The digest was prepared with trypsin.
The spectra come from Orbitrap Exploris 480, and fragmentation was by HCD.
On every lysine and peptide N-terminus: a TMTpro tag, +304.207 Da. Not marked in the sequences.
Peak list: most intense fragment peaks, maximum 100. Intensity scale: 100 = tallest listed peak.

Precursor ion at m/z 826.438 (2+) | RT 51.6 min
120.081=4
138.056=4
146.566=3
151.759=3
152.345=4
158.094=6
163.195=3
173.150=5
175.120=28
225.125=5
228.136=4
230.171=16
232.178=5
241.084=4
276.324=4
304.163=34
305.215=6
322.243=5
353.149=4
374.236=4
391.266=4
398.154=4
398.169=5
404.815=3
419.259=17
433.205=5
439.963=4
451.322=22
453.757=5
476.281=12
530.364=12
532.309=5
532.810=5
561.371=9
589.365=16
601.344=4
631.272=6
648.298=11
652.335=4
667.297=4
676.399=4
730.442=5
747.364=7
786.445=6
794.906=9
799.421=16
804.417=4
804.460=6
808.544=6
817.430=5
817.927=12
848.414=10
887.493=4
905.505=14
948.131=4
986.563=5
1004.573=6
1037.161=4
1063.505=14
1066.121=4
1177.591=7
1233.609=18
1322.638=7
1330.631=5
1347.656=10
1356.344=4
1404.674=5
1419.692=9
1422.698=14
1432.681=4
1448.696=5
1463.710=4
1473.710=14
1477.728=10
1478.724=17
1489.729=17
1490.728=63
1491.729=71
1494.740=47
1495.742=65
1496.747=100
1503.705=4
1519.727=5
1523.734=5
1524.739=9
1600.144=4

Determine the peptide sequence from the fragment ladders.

The precursor sits at m/z 826.438 with charge 2+, so the neutral mass is 1650.861 Da.

y series, C-terminal residue first, counted from water plus a proton (19.018):
y1 175.120: +156.102 = R
y2 304.163: +129.043 = E
y3 433.205: +129.042 = E
y5 648.298: +215.093 = a gap that may be N + T, or Q + S (this step gives no order)
y6 747.364: +99.066 = V
y7 848.414: +101.050 = T
y9 1063.505: +215.091 = a gap that may be N + T, or Q + S (this step gives no order)
y11 1233.609: +170.104 = a gap that may be A + V, or G + L/I (this step gives no order)
End of the y ladder to MH+: 418.26 = N with the terminal +304.21

Reading from the N-terminal end, the b series starts at a proton (1.007):
b1 419.259: +418.252 = N with the terminal +304.21
b2 476.281: +57.022 = G
b3 589.365: +113.084 = L/I
b4 676.399: +87.034 = S
b5 804.460: +128.061 = Q
b6 905.505: +101.045 = T
b7 1004.573: +99.068 = V

Combined: NGLSQTV<gap 215.093>EER. These steps give only the mass of each gap. L is written for L/I.

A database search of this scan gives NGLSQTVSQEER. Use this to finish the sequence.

215.093: SQ, 215.091 by calculation
Calculated mass 1650.850 Da; observed 1650.861 Da.

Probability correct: 0.99
Labelled peaks:
175.120: y_1+
304.163: y_2+
433.205: y_3+
648.298: y_5+
747.364: y_6+
848.414: y_7+
1063.505: y_9+
1233.609: y_11+
419.259: b_1+
476.281: b_2+
589.365: b_3+
676.399: b_4+
804.460: b_5+
905.505: b_6+
1004.573: b_7+
158.094: y_1-NH3+
631.272: y_5-NH3+
786.445: b_5-H2O+
887.493: b_6-H2O+
986.563: b_7-H2O+
391.266: a_1+
561.371: a_3+
817.430: prec-H2O++
817.927: prec-NH3++
305.215: whole tag